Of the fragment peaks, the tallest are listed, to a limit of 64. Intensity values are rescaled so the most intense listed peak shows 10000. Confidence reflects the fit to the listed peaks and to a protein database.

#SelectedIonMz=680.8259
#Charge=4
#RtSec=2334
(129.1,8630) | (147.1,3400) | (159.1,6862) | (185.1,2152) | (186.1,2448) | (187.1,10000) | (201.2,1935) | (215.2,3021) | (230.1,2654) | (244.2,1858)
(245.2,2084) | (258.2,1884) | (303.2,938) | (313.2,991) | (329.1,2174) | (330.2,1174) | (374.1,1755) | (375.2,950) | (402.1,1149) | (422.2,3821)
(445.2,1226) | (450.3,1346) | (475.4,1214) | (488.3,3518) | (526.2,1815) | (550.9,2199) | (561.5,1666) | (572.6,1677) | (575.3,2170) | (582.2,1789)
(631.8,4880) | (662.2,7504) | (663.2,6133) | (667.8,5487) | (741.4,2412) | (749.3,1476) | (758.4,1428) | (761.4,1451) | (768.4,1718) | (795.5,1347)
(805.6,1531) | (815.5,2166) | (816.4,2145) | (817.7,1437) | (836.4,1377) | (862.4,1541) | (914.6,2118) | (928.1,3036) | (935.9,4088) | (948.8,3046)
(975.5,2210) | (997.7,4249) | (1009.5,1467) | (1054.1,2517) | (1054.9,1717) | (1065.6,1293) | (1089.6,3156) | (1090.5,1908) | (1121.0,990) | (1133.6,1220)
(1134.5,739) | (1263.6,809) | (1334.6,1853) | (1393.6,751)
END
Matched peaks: 187.1: a(2), 129.1: y(1)-18, 662.2: y(5), 631.8: y(11)^2, 997.7: y(17)^2, 488.3: y(8)^2, 147.1: y(1), 1089.6: y(19)^2, 215.2: b(2), 1054.1: y(18)^2, 975.5: y(8), 258.2: y(2)-18, 526.2: b(5)-17, 749.3: y(6), 761.4: y(13)^2, 836.4: y(22)^3, 1133.6: y(10), 1393.6: y(12), 1134.5: y(10) 13C
Candidate: TLDNVAIVDEEKMESAPESEKEEK, 99%
Modifications: none
Formula: C113H186N28O47S
Explained intensity: 40%
Observed mass: 2719.274 Da

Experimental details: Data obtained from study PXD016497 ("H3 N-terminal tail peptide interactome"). Biological source: Xenopus laevis. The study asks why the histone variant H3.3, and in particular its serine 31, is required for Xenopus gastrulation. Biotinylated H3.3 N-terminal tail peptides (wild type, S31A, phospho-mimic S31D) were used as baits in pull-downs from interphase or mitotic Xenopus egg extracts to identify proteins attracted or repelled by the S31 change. Recorded for this sample: material: egg extract; extract: biotinylated H3.3 N-terminal tail peptide pull-down, streptavidin beads. The digestion used trypsin. Fragmentation by HCD; spectra measured on Orbitrap Fusion. MS2 resolution: low (0.5 m/z tolerance).